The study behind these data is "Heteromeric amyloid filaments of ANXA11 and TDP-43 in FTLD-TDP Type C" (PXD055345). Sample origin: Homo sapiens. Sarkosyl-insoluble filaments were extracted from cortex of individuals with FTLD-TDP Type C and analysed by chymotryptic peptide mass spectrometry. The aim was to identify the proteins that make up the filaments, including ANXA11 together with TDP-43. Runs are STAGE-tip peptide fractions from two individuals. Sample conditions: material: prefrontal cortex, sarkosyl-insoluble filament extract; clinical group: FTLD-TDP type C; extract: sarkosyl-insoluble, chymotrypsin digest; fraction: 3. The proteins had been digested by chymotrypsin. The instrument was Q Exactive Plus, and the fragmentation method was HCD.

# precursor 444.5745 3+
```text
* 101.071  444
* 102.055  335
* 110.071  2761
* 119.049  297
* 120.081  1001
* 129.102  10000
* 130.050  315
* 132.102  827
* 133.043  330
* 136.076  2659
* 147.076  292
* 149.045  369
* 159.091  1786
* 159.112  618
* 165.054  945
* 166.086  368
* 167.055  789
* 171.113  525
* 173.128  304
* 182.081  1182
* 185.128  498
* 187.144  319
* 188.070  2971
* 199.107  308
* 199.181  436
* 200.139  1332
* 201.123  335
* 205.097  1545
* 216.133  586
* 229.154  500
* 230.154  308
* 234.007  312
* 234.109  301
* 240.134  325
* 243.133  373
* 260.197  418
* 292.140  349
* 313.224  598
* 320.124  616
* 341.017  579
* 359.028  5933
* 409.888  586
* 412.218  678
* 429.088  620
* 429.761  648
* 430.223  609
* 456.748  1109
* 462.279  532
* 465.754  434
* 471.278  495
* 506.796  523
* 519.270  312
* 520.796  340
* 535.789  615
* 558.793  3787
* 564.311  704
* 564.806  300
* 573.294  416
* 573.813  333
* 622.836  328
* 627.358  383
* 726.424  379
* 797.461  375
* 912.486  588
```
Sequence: SKGDRLGKVADW (prob. 0.90)
Elemental formula: C58H94N18O18; Theoretical neutral mass: 1330.6993 Da; Explained intensity: 19%; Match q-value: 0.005; Protein: Eukaryotic translation initiation factor 3 subunit D (EIF3D, O15371); Position in protein: 34-45; Measured neutral mass: 1330.702 Da
Assignments: 159.091 [immonium W]; 199.107 [b2-NH3]; 205.097 [y1]; 216.133 [b2]; 320.124 [y2]; 462.279 [b9-H2O++]; 471.278 [b9++]; 506.796 [b10++]; 558.793 [y10++]; 564.311 [b11++]; 622.836 [y11++]